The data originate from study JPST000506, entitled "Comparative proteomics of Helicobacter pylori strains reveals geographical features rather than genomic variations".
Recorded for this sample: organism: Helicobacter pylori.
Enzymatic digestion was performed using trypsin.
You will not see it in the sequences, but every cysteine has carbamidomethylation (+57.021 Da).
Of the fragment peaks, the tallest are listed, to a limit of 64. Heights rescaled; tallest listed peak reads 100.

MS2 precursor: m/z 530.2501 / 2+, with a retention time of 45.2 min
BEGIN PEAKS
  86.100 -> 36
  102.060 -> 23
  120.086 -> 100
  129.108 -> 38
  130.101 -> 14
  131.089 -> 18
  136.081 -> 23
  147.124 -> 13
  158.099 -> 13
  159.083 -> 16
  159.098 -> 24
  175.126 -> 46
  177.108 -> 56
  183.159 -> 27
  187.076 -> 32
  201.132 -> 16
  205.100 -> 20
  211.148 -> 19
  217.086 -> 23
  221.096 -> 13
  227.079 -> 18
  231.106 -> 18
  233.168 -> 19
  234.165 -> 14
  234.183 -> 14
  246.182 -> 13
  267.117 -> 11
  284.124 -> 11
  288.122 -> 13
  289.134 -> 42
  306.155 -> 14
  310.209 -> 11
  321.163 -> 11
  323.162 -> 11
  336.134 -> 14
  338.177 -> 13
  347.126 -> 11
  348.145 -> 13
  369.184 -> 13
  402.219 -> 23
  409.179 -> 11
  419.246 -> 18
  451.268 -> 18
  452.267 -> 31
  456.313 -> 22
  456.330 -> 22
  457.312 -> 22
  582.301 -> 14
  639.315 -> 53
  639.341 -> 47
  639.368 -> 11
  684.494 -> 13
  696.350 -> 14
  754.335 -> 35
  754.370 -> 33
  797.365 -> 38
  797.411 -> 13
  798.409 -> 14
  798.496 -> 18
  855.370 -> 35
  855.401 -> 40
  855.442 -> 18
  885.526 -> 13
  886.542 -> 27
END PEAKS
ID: GFTDGYLMR
Confidence in the match: very high, 99%
Modified residues: none
Formula: C47H70N12O14S
Theoretical neutral mass: 1058.4855 Da
Precursor mass error: +0.1 ppm
Share of listed intensity explained: 28%
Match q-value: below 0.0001
Explained peaks:
* 158.099 = y1-17
* 175.126 = y1
* 177.108 = a2
* 205.100 = b2
* 289.134 = y2-17
* 306.155 = b3
* 369.184 = y6-17(2+)
* 402.219 = y3-17
* 419.246 = y3
* 582.301 = y4
* 639.341 = y5
* 754.335 = b7
* 754.370 = y6
* 855.401 = y7